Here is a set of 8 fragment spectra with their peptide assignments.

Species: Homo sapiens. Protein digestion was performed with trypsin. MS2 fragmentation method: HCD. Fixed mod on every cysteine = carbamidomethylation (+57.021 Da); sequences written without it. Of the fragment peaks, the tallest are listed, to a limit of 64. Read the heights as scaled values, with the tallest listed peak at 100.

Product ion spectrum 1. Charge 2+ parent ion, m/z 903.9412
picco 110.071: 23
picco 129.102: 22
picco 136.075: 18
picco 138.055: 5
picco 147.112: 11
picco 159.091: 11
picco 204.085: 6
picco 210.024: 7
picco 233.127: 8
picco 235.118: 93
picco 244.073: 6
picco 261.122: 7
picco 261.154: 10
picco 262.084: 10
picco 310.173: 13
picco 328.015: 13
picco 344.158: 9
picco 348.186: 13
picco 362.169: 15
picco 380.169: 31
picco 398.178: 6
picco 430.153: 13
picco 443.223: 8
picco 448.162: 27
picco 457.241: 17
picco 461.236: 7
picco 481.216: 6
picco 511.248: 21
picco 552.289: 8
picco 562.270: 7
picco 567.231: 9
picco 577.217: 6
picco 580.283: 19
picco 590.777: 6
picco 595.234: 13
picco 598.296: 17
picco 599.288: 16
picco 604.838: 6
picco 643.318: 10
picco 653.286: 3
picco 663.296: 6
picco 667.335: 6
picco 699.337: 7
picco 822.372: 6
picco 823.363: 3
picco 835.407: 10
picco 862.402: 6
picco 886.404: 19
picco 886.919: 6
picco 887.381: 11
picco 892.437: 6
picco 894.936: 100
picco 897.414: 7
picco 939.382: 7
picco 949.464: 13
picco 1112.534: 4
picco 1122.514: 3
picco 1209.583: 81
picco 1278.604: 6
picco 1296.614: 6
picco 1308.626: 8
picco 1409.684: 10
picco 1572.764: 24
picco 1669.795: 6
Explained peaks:
y1 +K 147.112
y2 +N 261.154
y3 +S 348.186
y4 +Y 511.248
y6 +GV 667.335
y8 +PQ 892.437
y9 +G 949.464
y10 +Y 1112.534
y11 +P 1209.583
y13 +TV 1409.684
y14 +Y 1572.764
y15 +P 1669.795
y15^2 835.407
b2 +HP 235.118
b3 +Y 398.178
b5 +TV 598.296
b11^2 599.288
b12 +V 1296.614
y1-H2O 129.102
b3-H2O 380.169
b4-H2O 481.216
b5-H2O 580.283
b8-H2O 897.414
b10-H2O 1122.514
b10-NH3^2 562.270
b11-NH3^2 590.777
b12-H2O 1278.604
b15-NH3^2 822.372
p-H2O^2 894.936
int. PY-CO 233.127
int. PY 261.122
int. PYT-H2O 344.158
int. PYT 362.169
int. PYTV 461.236
imm(H) 110.071
imm(Y) 136.075
Top candidate: HPYTVPYGPQGVYSNK (0.99)

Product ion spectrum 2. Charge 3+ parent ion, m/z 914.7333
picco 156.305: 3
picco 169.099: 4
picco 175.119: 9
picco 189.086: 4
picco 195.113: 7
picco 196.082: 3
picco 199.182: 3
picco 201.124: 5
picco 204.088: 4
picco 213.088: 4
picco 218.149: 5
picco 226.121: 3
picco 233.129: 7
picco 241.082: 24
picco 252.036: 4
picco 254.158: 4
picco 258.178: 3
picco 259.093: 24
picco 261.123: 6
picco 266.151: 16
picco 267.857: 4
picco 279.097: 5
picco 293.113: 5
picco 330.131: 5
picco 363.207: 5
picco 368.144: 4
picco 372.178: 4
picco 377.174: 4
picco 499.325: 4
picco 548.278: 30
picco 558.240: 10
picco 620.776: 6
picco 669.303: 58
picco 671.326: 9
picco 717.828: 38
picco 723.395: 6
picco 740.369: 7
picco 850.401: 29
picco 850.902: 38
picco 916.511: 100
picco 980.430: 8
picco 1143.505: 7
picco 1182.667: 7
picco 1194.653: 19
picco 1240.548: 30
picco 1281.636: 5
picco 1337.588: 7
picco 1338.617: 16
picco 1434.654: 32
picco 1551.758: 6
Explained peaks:
y1 +R 175.119
y5 548.278
y9 980.430
y11 +PY 1240.548
y11^2 620.776
y12 +P 1337.588
y12^2 669.303
y13 +P 1434.654
y13^2 717.828
y16^2 +PPA 850.401
b2 +EE 259.093
b2-H2O 241.082
int. PA 169.099
int. PP 195.113
int. YP-CO 233.129
int. YP 261.123
int. PPA 266.151
int. EEA 330.131
y16^2+i 850.902
Top candidate: EEEEEAYYPPAPPPYSETDSQASR (0.90)

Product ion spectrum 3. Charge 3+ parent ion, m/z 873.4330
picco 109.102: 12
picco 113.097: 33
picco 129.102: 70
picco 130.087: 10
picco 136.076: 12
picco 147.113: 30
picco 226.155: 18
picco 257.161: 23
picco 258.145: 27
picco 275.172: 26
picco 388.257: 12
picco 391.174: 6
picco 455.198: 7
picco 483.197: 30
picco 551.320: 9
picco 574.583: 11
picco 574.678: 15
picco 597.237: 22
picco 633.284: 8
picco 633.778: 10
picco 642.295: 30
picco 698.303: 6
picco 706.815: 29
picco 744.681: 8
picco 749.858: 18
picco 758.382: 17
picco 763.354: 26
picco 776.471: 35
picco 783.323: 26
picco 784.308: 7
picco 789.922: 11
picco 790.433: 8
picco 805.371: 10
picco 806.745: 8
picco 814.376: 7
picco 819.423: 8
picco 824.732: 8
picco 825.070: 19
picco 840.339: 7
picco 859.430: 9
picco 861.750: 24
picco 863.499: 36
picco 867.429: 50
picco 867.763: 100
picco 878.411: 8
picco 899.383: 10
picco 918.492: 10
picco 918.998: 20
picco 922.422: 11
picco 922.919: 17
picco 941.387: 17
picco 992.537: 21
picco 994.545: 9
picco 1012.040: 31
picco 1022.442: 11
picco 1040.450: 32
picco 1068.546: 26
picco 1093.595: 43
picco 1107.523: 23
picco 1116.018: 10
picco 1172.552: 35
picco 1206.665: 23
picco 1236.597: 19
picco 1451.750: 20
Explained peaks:
y1 +K 147.113
y2 +Q 275.172
y3 +I 388.257
y4 +Y 551.320
y6 +PK 776.471
y7 +S 863.499
y8 +E 992.537
y9 +T 1093.595
y10 +L 1206.665
y13^2 +KDE 789.922
y16^2 +GTV 918.492
y18^2 +NW 1068.546
b6 483.197
b7 +N 597.237
b8 +W 783.323
b9 +G 840.339
b10 +T 941.387
b11 +V 1040.450
b13^2 +KD 642.295
b14^2 +E 706.815
b15^2 +L 763.354
b17^2 +TE 878.411
b21^2 1116.018
b22^2 +I 1172.552
b23^2 +Q 1236.597
y1-H2O 129.102
y1-NH3 130.087
y2-H2O 257.161
y2-NH3 258.145
b11-H2O 1022.442
b13-H2O^2 633.284
b13-NH3^2 633.778
b14-NH3^2 698.303
b16-NH3^2 805.371
b21-NH3^2 1107.523
a6 455.198
p-H2O^3 867.429
p-NH3^3 867.763
int. PK 226.155
imm(Y) 136.076
y16^2+i 918.998
Top candidate: GGSGSHNWGTVKDELTESPKYIQK (0.99)

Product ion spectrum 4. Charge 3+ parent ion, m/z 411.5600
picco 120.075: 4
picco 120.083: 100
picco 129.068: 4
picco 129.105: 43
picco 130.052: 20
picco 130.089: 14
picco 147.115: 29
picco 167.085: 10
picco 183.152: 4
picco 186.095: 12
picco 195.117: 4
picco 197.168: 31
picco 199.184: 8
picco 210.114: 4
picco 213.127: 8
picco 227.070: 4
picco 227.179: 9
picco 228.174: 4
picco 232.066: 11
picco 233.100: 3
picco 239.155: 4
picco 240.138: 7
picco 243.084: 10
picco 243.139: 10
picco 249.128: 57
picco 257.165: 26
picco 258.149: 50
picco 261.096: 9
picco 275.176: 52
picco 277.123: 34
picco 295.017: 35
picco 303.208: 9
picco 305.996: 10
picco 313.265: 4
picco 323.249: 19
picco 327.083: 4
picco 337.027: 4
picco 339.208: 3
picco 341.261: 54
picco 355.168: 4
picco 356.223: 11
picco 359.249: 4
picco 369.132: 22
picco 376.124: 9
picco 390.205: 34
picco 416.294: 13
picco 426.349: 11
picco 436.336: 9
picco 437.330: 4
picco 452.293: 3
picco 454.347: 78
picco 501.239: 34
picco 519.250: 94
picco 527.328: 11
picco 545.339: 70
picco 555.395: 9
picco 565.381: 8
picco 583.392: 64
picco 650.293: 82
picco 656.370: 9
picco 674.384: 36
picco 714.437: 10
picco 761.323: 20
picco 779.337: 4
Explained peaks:
y1 +K 147.115
y2 +Q 275.176
y3 +D 390.205
y4 +E 519.250
y5 +M 650.293
y6 +E 779.337
b2 +KV 228.174
b3 +L 341.261
b4 +L 454.347
b5 +E 583.392
b6 +M 714.437
y1-H2O 129.105
y1-NH3 130.089
y2-H2O 257.165
y2-NH3 258.149
y4-H2O 501.239
y6-H2O 761.323
b3-H2O 323.249
b4-H2O 436.336
b5-H2O 565.381
a3 313.265
a4 426.349
a5 555.395
int. LL-CO 199.184
int. LL 227.179
int. EM-CO 233.100
int. EM-H2O 243.084
int. LE 243.139
int. EM 261.096
int. LLE 356.223
int. MED 376.124
Top candidate: KVLLEMEDQK (0.99)

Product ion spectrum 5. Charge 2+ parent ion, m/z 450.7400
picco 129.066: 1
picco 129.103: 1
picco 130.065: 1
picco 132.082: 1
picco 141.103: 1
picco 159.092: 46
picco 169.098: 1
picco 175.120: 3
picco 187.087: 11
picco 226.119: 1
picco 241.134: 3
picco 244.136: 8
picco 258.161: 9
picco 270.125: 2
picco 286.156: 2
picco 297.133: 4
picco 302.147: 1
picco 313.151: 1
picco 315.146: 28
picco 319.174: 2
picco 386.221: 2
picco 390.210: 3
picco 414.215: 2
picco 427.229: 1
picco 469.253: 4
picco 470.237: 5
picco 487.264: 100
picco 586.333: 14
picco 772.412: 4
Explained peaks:
y1 +R 175.120
y3 +GS 319.174
y4 +A 390.210
y5 +P 487.264
y5^2 244.136
y6 +V 586.333
y7 +W 772.412
b2 +GA 129.066
b3 +W 315.146
b4 +V 414.215
y3-NH3 302.147
y5-H2O 469.253
y5-NH3 470.237
b3-H2O 297.133
a4 386.221
int. PA-CO 141.103
int. PA 169.098
int. PAG 226.119
int. WV-CO 258.161
int. WV 286.156
int. PAGS 313.151
imm(W) 159.092
Top candidate: GAWVPAGSR (0.99)

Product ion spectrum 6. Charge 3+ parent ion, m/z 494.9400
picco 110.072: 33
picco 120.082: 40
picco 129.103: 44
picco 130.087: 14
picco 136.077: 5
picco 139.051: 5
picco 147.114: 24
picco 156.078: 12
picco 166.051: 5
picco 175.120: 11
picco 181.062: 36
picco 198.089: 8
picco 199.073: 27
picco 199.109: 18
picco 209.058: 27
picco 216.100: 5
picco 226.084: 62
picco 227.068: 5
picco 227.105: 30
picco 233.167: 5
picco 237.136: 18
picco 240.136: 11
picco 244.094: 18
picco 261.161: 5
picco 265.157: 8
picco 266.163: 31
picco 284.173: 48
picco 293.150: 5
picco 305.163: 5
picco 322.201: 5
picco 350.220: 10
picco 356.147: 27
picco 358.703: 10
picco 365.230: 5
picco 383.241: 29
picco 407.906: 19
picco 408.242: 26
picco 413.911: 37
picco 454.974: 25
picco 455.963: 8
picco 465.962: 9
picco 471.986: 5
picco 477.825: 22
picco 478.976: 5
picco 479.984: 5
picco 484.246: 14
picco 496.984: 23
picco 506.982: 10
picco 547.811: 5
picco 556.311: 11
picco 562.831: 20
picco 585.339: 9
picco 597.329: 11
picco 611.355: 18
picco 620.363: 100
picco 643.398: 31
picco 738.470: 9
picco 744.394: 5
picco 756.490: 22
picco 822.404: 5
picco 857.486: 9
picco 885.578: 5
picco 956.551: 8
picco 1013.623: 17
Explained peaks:
y1 +K 147.114
y2 +H 284.173
y3 +V 383.241
y5 +FI 643.398
y5^2 322.201
y6 +L 756.490
y8 +EK 1013.623
y10^2 +PE 620.363
y10^3 413.911
b2 +EN 244.094
y1-H2O 129.103
y1-NH3 130.087
y2-H2O 266.163
y3-H2O 365.230
y9-H2O^2 562.831
y10-H2O^2 611.355
b2-H2O 226.084
b2-NH3 227.068
b7-H2O 822.404
a2 216.100
int. PE-CO 199.109
int. PE 227.105
int. LF-CO 233.167
int. VH 237.136
int. LF 261.161
int. IVH 350.220
int. PEE 356.147
int. PEEK 484.246
int. PEEKL 597.329
int. PEEKLF 744.394
imm(H) 110.072
imm(F) 120.082
Top candidate: ENPEEKLFIVHK (0.99)

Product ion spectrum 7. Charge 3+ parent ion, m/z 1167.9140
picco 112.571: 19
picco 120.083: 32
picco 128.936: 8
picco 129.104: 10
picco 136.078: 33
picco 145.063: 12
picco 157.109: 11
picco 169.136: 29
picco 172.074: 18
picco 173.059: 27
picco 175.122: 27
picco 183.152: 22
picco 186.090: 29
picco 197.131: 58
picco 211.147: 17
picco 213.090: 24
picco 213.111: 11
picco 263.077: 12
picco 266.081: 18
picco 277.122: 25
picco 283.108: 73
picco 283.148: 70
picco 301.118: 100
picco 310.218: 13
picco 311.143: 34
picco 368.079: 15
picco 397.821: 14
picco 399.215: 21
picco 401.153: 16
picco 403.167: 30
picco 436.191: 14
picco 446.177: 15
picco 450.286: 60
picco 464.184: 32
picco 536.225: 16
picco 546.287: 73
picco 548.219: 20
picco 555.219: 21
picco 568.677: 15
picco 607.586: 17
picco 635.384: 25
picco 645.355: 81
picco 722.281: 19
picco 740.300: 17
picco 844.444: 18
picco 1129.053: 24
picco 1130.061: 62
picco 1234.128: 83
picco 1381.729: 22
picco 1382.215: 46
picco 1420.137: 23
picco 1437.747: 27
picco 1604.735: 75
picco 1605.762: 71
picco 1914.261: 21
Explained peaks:
y1 +R 175.122
y3 +SH 399.215
y4 +F 546.287
y5 +V 645.355
y20^2 1129.053
y22^2 +PL 1234.128
y25^2 +PVV 1381.729
b2 +DG 173.059
b3 +Q 301.118
b4 +Y 464.184
b6 +FE 740.300
y1-H2O 157.109
y26-NH3^2 1437.747
b3-H2O 283.108
b4-H2O 446.177
b6-H2O 722.281
a2 145.063
a4 436.191
int. PV-CO 169.136
int. PL-CO 183.152
int. GQ 186.090
int. PV 197.131
int. PL 211.147
int. PD 213.090
int. FE 277.122
int. YF-CO 283.148
int. VPL 310.218
int. YF 311.143
int. PLPDLV 635.384
imm(F) 120.083
imm(Y) 136.078
Top candidate: DGQYFEPVVPLPDLVEVSSGEENEKVVFSHR (0.90)

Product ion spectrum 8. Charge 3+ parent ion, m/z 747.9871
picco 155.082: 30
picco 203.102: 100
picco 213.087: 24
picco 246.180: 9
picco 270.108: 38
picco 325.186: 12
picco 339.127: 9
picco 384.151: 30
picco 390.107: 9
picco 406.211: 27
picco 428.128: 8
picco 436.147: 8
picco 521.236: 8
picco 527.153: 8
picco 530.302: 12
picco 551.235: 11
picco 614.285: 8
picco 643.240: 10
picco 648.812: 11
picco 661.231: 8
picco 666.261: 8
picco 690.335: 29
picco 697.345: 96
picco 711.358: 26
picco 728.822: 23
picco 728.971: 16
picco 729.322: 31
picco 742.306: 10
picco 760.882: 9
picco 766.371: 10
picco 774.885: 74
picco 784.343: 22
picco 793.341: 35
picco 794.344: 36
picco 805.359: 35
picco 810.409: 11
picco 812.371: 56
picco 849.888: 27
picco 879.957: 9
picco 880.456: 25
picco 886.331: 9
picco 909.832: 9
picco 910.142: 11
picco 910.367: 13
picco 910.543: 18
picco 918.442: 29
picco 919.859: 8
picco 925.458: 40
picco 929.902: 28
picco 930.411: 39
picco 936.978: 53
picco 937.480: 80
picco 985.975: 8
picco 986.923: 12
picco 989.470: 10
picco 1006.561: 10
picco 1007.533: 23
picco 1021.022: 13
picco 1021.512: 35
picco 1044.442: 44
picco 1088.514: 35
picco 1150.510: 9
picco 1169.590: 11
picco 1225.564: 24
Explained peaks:
y2 +VK 246.180
y3 +C 406.211
y6 +GPH 697.345
y7 +D 812.371
y8 +I 925.458
y9 +Y 1088.514
y10 +H 1225.564
y11^2 +A 648.812
y12^2 +C 728.822
y13^2 +Q[Deamidated] 793.341
y14^2 +I 849.888
y15^2 +C 929.902
y16^2 +N 986.923
y17^2 +D 1044.442
b2 +GP 155.082
b3 +D 270.108
b4 +N 384.151
y13-H2O^2 784.343
b5-NH3 527.153
b16-NH3^2 910.367
p-NH3^3 742.306
int. PD 213.087
int. DNC 390.107
y12^2+i 729.322
y15^2+i 930.411
Top candidate: GPDNCIQ[Deamidated]CAHYIDGPHCVK (0.99)